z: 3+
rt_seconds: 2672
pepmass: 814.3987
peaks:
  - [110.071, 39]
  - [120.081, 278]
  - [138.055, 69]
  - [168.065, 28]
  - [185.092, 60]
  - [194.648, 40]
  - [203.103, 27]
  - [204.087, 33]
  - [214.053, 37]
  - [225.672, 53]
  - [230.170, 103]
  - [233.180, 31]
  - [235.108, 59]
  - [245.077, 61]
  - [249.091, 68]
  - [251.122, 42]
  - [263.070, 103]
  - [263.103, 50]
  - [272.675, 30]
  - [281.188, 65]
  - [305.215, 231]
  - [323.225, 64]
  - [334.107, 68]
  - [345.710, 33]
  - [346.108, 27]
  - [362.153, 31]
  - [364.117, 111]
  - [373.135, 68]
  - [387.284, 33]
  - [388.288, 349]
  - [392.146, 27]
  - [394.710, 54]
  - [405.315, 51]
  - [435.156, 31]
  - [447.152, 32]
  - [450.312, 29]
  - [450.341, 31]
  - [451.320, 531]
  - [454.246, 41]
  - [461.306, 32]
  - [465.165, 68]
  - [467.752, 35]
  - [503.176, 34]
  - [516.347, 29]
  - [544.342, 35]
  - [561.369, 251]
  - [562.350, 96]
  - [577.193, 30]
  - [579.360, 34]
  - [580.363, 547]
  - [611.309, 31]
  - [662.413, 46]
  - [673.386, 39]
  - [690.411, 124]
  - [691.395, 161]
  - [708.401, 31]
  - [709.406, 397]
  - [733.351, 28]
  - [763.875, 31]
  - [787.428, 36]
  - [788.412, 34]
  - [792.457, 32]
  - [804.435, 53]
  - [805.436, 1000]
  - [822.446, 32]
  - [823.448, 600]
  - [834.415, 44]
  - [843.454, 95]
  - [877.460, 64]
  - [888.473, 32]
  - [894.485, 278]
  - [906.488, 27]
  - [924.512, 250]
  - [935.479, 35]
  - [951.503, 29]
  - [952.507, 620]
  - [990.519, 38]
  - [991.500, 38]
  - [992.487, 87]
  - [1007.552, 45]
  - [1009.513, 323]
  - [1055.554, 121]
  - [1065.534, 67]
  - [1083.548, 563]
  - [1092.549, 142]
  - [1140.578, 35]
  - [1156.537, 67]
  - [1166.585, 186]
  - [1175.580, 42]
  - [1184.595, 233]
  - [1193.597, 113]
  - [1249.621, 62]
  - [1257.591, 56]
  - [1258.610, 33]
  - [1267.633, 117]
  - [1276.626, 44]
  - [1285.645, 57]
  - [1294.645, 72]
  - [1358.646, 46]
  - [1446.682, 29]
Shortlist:
1) K[TMTpro]QEDFMTTM[Oxidation]DANEEK[TMTpro], probability 0.65
2) [TMTpro]-KQEDFMTTM[Oxidation]DANEEK[TMTpro], probability 0.35
Localization is not certain.
Measured neutral mass: 2440.174 Da
Peak identities, taking the likeliest candidate: 120.081 -> Imm-F | 185.092 -> internal-TT-H2O | 203.103 -> internal-TT | 235.108 -> internal-DF-CO | 245.077 -> internal-ED | 249.091 -> internal-TM[Oxidation] | 263.070 -> internal-M[Oxidation]D | 263.103 -> internal-DF | 272.675 -> b2-NH3^2+ | 281.188 -> b2^2+ | 305.215 -> tag ion | 334.107 -> internal-M[Oxidation]DA | 345.710 -> b3^2+ | 346.108 -> internal-TM[Oxidation]D-H2O | 364.117 -> internal-TM[Oxidation]D | 373.135 -> internal-QED | 392.146 -> internal-EDF | 394.710 -> b4-NH3^2+ | 405.315 -> a1 | 435.156 -> internal-TM[Oxidation]DA | 451.320 -> y1 | 465.165 -> internal-TTM[Oxidation]D | 467.752 -> b5-H2O^2+ | 544.342 -> b2-NH3 | 561.369 -> b2 | 562.350 -> y2-H2O | 580.363 -> y2 | 662.413 -> a3 | 673.386 -> b3-NH3 | 690.411 -> b3 | 691.395 -> y3-H2O | 709.406 -> y3 | 787.428 -> b4-H2O | 788.412 -> b4-NH3 | 805.436 -> b4 | 823.448 -> y4 | 877.460 -> y5-NH3 | 894.485 -> y5 | 924.512 -> a5 | 935.479 -> b5-NH3 | 952.507 -> b5 | 991.500 -> y6-H2O | 992.487 -> y6-NH3 | 1009.513 -> y6 | 1055.554 -> a6 | 1065.534 -> b6-H2O | 1083.548 -> b6 | 1092.549 -> y7-CH4SO | 1166.585 -> b7-H2O | 1184.595 -> b7 | 1193.597 -> y8-CH4SO | 1257.591 -> y8 | 1267.633 -> b8-H2O | 1285.645 -> b8 | 1294.645 -> y9-CH4SO | 1358.646 -> y9

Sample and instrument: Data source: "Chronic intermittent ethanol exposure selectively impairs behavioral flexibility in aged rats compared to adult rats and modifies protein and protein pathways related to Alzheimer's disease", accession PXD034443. The sample originates from Rattus norvegicus. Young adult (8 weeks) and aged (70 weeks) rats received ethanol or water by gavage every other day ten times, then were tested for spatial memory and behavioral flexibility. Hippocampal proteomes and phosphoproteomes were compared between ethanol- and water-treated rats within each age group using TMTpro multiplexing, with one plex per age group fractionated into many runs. Recorded for this sample: material: hippocampus; time: young adult (8 weeks old at start); tmt mix: ethanol gavage and water gavage rats; fraction: 10. Proteins were digested with trypsin. Run on Q Exactive HF.